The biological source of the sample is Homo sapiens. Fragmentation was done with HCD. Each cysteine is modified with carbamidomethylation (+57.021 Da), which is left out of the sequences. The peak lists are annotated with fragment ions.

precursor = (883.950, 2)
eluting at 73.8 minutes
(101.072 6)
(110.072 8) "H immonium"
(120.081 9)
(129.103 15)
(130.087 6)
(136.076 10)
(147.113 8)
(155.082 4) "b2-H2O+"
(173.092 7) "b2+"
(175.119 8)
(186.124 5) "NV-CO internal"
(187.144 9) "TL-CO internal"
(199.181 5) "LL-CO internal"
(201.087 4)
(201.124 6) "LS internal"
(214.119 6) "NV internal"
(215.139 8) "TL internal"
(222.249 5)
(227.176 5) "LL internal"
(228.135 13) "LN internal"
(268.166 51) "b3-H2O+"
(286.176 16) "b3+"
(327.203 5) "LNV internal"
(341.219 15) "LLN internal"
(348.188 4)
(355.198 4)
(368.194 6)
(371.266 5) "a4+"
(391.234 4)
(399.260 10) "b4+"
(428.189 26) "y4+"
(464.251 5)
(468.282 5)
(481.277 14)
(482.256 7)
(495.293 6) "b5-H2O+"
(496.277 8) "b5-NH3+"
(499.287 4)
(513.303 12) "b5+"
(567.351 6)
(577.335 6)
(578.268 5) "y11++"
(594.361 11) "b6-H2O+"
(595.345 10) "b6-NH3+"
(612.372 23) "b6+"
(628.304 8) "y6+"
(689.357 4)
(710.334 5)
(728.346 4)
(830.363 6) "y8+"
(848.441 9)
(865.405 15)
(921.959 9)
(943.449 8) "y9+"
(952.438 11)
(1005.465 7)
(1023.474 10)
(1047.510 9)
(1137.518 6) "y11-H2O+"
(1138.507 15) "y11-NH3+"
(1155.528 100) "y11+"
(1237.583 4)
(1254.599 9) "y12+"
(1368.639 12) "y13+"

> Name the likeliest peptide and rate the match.
ATLLNVPDLSDSIHSAN [0.99]

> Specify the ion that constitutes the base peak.
The peak at m/z 1155.528 is the ion y11+, which here means the last 11 residues (PDLSDSIHSAN), charge 1+.